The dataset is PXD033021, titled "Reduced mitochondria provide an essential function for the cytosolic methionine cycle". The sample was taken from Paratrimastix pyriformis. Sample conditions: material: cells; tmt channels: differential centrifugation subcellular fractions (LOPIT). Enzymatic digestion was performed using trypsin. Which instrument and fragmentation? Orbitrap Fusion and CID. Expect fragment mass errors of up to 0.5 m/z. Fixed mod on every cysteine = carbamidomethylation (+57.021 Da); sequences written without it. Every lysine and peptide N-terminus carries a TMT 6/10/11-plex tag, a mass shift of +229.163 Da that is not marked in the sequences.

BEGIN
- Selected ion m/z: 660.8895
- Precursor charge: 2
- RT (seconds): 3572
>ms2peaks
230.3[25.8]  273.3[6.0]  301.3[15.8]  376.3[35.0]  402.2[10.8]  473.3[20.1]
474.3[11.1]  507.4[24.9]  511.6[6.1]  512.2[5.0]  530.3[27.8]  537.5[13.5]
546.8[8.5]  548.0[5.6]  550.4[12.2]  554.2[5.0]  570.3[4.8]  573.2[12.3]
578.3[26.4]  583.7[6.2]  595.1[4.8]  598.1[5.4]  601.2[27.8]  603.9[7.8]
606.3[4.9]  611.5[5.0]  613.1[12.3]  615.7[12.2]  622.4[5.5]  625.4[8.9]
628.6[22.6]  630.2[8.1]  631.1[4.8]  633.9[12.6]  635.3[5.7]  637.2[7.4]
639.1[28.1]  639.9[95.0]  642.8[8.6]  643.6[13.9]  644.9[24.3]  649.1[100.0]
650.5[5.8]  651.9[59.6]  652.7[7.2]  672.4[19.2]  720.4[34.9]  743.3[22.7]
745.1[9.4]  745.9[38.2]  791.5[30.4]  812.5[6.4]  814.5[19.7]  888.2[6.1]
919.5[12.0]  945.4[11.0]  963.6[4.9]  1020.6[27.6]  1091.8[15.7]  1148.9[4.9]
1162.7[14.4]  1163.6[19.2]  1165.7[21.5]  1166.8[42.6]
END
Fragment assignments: 376.3 is y1 +K, 507.4 is y2 +M, 578.3 is y3 +A, 649.1 is y4 +A, 720.4 is y5 +A, 791.5 is y6 +A, 919.5 is y7 +Q, 1020.6 is y8 +T, 301.3 is b1 +A, 402.2 is b2 +T, 530.3 is b3 +Q, 601.2 is b4 +A, 672.4 is b5 +A, 743.3 is b6 +A, 814.5 is b7 +A, 945.4 is b8 +M, 512.2 is b3-H2O, 273.3 is a1, 651.9 is parent-H2O^2
Sequences that fit:
- ATQAAAAMK - 99%
PTMs: only the fixed ones | Elemental formula: C51[13C]8H103N13[15N]2O16S | Explained intensity: 45% | Backbone bonds with an ion: 8 of 8 | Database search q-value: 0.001 | Observed mass: 1319.764 Da | Peptide ends: one end was not made by the enzyme | Stretches of unproven order: none